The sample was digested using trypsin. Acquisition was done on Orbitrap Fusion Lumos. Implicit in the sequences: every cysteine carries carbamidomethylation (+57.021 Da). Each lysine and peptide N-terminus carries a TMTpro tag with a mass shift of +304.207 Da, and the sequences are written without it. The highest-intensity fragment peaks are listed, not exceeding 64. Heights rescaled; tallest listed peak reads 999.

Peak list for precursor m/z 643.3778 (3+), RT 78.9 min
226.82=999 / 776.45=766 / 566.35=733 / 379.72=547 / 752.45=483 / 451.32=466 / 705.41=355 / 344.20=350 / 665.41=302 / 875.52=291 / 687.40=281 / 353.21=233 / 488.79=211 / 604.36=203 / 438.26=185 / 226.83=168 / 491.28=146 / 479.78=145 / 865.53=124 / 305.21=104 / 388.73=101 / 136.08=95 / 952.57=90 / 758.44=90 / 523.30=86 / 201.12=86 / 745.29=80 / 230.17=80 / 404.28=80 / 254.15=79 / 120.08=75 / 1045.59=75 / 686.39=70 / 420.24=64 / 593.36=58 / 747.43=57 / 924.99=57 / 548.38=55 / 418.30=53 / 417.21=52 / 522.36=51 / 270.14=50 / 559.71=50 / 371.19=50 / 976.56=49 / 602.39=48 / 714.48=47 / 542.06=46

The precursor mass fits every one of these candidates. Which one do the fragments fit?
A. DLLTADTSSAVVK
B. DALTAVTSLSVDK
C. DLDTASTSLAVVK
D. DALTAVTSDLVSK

The answer is B. Compare the matched b and y ions: 2 for A, 13 for B, 2 for C and 10 for D.

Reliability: 99%
Fragment matches:
mz,ion
451.32,y1
566.35,y2
665.41,y3
752.45,y4
865.53,y5
952.57,y6
420.24,b1
491.28,b2
604.36,b3
705.41,b4
776.45,b5
875.52,b6
976.56,b7
687.40,b4-H2O
758.44,b5-H2O
1045.59,b8-H2O
201.12,VT internal
305.21,cleaved tag